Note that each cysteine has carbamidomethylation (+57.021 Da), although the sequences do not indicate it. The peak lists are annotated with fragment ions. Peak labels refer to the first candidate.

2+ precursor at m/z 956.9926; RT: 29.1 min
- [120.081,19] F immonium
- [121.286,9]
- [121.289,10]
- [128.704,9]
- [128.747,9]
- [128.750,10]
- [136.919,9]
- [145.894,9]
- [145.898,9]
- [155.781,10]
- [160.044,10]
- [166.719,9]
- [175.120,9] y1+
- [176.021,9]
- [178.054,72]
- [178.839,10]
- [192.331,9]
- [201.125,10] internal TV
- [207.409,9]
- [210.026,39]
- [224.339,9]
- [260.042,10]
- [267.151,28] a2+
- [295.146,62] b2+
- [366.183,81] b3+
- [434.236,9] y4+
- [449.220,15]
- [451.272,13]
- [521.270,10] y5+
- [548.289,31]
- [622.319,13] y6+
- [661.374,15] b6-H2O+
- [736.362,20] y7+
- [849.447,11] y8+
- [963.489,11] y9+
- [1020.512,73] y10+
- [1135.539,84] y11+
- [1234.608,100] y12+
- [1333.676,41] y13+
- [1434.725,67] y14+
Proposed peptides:
* FFAITVVDGNLNTSSTAR - 0.99
Formula: C84H133N23O28
Calculated monoisotopic mass: 1911.9690 Da
Mass error: +0.8 ppm
Share of listed intensity explained: 67%
Bonds covered: 14 of 17
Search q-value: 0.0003
Termini: one end was not made by the enzyme

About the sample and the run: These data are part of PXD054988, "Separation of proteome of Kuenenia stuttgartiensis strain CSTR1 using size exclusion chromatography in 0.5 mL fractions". Sampled organism(s): Candidatus Kuenenia stuttgartensis. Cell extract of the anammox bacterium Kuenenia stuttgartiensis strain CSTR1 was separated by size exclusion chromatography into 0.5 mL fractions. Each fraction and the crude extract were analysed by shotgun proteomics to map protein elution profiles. Sample conditions: run type: fraction series; strain: CSTR1; material: cell extract; extract: size exclusion fraction F3 (0.5 mL); fraction: F3. For digestion, trypsin was used. Setup: Orbitrap Fusion, HCD.